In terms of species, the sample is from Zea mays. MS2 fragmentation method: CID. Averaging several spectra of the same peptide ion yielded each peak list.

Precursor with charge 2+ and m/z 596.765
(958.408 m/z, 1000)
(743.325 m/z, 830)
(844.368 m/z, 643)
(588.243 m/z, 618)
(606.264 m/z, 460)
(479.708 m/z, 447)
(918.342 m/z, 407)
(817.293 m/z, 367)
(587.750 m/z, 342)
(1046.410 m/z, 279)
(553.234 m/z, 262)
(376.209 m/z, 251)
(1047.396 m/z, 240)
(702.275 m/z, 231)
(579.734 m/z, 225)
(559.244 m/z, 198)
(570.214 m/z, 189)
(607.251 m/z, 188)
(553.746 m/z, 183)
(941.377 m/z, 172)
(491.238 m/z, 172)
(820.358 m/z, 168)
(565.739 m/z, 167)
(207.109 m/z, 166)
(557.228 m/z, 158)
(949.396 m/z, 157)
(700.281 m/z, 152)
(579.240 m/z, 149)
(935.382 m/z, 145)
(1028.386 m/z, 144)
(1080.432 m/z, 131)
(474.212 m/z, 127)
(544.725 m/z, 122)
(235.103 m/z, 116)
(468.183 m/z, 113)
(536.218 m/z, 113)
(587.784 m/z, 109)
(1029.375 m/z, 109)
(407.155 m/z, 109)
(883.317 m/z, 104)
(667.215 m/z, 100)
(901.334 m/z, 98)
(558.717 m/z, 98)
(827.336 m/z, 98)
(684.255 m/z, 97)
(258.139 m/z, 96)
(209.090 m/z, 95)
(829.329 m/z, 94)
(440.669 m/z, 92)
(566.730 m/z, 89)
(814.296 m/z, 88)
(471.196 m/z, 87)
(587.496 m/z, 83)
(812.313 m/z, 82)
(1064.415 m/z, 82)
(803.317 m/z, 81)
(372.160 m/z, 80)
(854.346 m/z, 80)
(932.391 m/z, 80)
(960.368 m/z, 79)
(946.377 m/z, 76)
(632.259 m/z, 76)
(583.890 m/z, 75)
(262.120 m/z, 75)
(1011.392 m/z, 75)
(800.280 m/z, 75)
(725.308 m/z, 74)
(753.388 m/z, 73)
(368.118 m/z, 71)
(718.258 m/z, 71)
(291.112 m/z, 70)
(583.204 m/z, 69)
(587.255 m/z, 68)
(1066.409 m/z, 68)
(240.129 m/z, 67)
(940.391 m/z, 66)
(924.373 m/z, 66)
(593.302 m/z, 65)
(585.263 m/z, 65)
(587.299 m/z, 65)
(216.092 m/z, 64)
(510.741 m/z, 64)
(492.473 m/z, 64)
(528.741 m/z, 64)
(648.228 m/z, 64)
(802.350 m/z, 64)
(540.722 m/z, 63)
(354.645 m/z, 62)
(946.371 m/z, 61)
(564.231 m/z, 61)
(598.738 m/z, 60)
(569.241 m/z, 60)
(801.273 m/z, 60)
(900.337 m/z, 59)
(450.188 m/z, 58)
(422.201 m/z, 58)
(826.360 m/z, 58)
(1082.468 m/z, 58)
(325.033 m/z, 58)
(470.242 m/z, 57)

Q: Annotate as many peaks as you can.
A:
mz,ion
376.21,y3
491.24,y4
606.26,y5
743.33,y6
372.16,y6²⁺
844.37,y7
958.41,y8
479.71,y8²⁺
553.23,y9²⁺
235.10,b2
450.19,b4
587.26,b5
702.28,b6
817.29,b7
918.34,b8
1046.41,b9
258.14,y2-NH3
474.21,y4-NH3
725.31,y6-H2O
826.36,y7-H2O
827.34,y7-NH3
940.39,y8-H2O
941.38,y8-NH3
471.20,y8-NH3²⁺
544.73,y9-NH3²⁺
569.24,b5-H2O
570.21,b5-NH3
684.26,b6-H2O
800.28,b7-NH3
900.34,b8-H2O
901.33,b8-NH3
1028.39,b9-H2O
1029.38,b9-NH3
207.11,a2
422.20,a4
587.75,p-H2O²⁺
588.24,p-NH3²⁺
216.09,internal NT
368.12,internal HDD
468.18,internal NTHD
801.27,b7-NH3 M+1

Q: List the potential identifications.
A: SFNTHDDTQK
Estimated confidence: 99%